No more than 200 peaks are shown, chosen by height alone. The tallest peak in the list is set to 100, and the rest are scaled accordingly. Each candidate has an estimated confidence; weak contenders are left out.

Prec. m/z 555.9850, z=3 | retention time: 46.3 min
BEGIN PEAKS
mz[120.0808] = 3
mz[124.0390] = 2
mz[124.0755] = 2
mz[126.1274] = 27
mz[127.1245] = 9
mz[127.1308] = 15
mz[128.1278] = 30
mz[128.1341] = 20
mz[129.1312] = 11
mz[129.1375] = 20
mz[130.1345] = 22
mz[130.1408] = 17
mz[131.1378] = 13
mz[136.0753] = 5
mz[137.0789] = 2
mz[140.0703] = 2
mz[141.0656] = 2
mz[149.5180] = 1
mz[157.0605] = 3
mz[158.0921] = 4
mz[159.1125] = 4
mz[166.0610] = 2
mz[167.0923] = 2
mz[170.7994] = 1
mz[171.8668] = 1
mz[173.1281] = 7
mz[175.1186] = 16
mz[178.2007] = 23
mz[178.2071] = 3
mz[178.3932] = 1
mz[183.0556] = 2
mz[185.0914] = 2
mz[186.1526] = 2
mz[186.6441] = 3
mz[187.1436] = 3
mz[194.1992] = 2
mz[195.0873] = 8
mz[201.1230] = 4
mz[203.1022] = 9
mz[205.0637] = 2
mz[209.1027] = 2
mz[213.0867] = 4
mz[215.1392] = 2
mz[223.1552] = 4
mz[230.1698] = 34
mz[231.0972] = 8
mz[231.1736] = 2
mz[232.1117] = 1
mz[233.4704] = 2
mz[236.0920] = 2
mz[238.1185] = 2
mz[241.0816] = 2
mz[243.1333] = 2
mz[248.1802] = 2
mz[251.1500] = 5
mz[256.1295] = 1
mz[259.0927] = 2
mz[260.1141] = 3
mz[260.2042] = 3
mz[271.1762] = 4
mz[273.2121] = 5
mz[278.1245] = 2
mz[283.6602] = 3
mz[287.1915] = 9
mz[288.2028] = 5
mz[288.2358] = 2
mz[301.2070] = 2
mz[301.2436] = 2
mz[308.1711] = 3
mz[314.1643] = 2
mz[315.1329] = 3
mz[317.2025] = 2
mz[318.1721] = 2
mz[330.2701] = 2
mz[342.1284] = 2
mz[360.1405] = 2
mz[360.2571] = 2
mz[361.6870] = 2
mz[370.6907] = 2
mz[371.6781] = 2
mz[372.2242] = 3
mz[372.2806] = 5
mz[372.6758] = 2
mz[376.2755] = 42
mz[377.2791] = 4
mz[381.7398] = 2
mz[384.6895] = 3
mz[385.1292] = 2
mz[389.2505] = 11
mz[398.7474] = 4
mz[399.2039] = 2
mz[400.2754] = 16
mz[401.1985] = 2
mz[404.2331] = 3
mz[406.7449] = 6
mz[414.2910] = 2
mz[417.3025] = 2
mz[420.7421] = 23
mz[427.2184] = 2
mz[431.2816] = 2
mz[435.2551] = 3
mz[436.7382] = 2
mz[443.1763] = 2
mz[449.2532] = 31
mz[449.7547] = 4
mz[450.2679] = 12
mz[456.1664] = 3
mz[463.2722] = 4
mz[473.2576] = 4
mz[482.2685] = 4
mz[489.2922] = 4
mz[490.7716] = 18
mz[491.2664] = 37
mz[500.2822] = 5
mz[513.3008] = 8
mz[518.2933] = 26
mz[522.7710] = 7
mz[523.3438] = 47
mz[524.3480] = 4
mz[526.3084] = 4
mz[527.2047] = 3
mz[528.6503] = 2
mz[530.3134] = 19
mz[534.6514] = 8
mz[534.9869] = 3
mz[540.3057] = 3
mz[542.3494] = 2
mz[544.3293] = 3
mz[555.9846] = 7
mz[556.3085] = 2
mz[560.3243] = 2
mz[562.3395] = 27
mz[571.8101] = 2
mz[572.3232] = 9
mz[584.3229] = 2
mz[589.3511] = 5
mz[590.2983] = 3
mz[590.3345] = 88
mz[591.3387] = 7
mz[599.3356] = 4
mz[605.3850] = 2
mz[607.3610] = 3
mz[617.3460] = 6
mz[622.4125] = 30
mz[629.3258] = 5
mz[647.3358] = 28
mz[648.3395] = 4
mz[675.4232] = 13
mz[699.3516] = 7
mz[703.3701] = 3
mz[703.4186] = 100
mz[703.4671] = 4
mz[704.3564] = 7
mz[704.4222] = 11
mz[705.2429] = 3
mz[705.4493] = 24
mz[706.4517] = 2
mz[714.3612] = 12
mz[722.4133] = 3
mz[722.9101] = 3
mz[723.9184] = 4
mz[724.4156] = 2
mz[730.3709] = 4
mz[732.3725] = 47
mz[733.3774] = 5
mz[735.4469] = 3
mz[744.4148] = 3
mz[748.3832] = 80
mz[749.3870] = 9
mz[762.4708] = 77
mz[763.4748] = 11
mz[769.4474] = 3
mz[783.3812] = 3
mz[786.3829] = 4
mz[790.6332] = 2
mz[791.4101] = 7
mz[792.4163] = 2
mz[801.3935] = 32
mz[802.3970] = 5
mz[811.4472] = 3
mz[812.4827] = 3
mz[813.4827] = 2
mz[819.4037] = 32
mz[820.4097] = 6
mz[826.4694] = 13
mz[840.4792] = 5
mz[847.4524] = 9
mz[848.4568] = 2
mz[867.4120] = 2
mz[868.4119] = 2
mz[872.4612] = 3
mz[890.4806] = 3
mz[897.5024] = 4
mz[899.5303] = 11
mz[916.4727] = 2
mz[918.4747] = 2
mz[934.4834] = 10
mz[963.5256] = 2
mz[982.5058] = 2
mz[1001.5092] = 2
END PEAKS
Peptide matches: {"[+229.1629]-SSSVLHGM[+15.9949]VFK[+229.1629]": "confident"}
Mods: a TMT 6/10/11-plex tag on the N-terminus, oxidation on M8 and a TMT 6/10/11-plex tag on K11; Theoretical neutral mass: 1664.9326 Da; Precursor mass error: +0.4 ppm; Share of listed intensity explained: 53%; Cleavage: one end was not made by the enzyme; Residues whose order the peaks leave open: none
Marked peaks: 376.2755 y1+ +K[+229.1629]; 523.3438 y2+ +F; 622.4125 y3+ +V; 769.4474 y4+ +M[+15.9949]; 826.4694 y5+ +G; 963.5256 y6+ +H; 482.2685 y6++; 317.2025 b1+ +[+229.1629]-S; 404.2331 b2+ +S; 491.2664 b3+ +S; 590.3345 b4+ +V; 703.4186 b5+ +L; 840.4792 b6+ +H; 420.7421 b6++; 897.5024 b7+ +G; 449.2532 b7++; 522.7710 b8++ +M[+15.9949]; 605.3850 y3-NH3+; 705.4493 y4-CH4SO+; 762.4708 y5-CH4SO+; 899.5303 y6-CH4SO+; 450.2679 y6-CH4SO++; 473.2576 b3-H2O+; 572.3232 b4-H2O+; 463.2722 a3+; 562.3395 a4+; 675.4232 a5+; 812.4827 a6+; 534.6514 prec-CH4SO+++; 555.9846 prec+++; 308.1711 internal LHG; 120.0808 imm. F; 230.1698 whole tag; 126.1274 reporter; 127.1245 reporter; 127.1308 reporter; 128.1278 reporter; 128.1341 reporter; 129.1312 reporter; 129.1375 reporter; 130.1345 reporter; 130.1408 reporter; 131.1378 reporter; 231.1736 whole tag 13C; 377.2791 y1+ 13C; 449.7547 b7++ 13C; 524.3480 y2+ 13C; 534.9869 prec-CH4SO+++ 13C; 591.3387 b4+ 13C; 704.4222 b5+ 13C; 706.4517 y4-CH4SO+ 13C; 763.4748 y5-CH4SO+ 13C; 813.4827 a6+ 13C

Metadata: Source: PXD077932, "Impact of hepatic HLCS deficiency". The sample comes from Mus musculus. Conditions of this sample: run type: fraction series; material: liver; genotype: Hlcs floxed; time: 24 h fasted; tmt mix: eGFP-injected control and iCre-injected Hlcs liver knockout; fraction: 9. Enzyme used for proteolysis: trypsin. The measurements used Orbitrap Fusion Lumos as the mass spectrometer and HCD for fragmentation.